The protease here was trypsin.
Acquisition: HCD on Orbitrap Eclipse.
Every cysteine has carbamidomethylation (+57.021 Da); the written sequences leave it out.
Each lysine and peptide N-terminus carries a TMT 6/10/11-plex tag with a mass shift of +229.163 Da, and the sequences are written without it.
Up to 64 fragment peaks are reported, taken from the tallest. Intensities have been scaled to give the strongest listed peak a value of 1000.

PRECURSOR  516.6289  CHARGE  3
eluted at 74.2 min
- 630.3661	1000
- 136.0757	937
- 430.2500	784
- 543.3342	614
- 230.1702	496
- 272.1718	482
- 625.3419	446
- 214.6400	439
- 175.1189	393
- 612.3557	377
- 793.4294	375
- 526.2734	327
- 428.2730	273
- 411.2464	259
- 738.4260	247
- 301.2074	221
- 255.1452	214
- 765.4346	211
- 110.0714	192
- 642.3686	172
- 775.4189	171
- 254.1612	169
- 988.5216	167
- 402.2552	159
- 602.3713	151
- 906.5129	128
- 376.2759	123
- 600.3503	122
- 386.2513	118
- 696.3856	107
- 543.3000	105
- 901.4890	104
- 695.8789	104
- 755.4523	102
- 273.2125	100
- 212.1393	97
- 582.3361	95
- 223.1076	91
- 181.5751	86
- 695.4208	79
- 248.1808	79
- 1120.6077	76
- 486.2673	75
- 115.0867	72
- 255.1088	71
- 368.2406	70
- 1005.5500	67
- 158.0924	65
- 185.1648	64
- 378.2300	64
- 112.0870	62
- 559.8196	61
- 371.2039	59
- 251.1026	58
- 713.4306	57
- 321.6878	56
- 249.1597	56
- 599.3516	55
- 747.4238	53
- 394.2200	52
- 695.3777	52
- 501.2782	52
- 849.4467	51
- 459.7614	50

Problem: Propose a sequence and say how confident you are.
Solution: AELSYLVDRPR - almost certain

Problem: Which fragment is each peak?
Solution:
- immonium R-NH3, 112.0870
- immonium Y, 136.0757
- y1-NH3, 158.0924
- y1, 175.1189
- y3²⁺, 214.6400
- internal-SY-CO, 223.1076
- whole tag, 230.1702
- internal-SY, 251.1026
- y2-H2O, 254.1612
- y2-NH3, 255.1452
- y2, 272.1718
- a1, 273.2125
- b1, 301.2074
- y5²⁺, 321.6878
- internal-VDR, 371.2039
- y6²⁺, 378.2300
- a2, 402.2552
- y3-NH3, 411.2464
- y3, 428.2730
- b2, 430.2500
- y7²⁺, 459.7614
- y4-NH3, 526.2734
- y4, 543.3000
- b3, 543.3342
- y9²⁺, 559.8196
- a4, 602.3713
- b4-H2O, 612.3557
- y5-NH3, 625.3419
- b4, 630.3661
- y5, 642.3686
- y6-NH3, 738.4260
- y6, 755.4523
- a5, 765.4346
- b5-H2O, 775.4189
- b5, 793.4294
- y7-NH3, 901.4890
- b6, 906.5129
- y8-NH3, 988.5216
- y8, 1005.5500
- b8, 1120.6077

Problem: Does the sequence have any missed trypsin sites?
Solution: Missed sites: 0.

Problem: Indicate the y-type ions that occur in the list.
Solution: y1, y2, y3, y4, y5, y6, y7, y8 and y9.

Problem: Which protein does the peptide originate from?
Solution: MKIAA1400 protein (Pcdh10, Q80TE2), residues 941 to 951.

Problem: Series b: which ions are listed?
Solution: b1, b2, b3, b4, b5, b6 and b8.